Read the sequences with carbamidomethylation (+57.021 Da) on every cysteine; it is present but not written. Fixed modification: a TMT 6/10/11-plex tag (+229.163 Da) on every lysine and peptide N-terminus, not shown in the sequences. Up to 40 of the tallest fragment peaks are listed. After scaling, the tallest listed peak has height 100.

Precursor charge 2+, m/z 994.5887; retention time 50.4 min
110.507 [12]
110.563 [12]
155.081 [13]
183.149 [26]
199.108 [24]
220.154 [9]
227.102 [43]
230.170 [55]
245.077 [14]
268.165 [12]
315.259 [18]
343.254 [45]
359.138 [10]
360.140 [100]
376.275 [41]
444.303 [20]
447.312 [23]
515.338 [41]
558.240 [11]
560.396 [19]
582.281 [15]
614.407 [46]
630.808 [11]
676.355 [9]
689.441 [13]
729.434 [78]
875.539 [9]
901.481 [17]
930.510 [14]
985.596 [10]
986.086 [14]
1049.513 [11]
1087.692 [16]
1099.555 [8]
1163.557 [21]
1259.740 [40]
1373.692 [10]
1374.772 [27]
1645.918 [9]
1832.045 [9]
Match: ITAVDGDVLSVELAK
ID confidence: very strong
Calculated monoisotopic mass: 1987.1607 Da; Precursor error: +1.1 ppm; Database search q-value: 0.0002
Peak assignments: y1 +K 376.275, y2 +A 447.312, y3 +L 560.396, y4 +E 689.441, y6 +SV 875.539, y8 +VL 1087.692, y10 +GD 1259.740, y11 +D 1374.772, y14 +TAV 1645.918, b1 +I 343.254, b2 +T 444.303, b3 +A 515.338, b4 +V 614.407, b5 +D 729.434, b7 +GD 901.481, a1 315.259, cleaved tag 230.170

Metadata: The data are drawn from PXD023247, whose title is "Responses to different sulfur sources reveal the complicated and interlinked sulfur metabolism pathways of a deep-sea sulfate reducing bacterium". Sample species: Oceanidesulfovibrio marinus. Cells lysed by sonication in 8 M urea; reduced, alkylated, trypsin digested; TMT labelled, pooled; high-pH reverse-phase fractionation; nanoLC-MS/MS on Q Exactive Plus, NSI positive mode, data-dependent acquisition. Experimental condition: run type: fraction series; strain: CS1; material: cells. The peptides result from digestion with trypsin. Spectra were recorded on Q Exactive Plus using HCD fragmentation.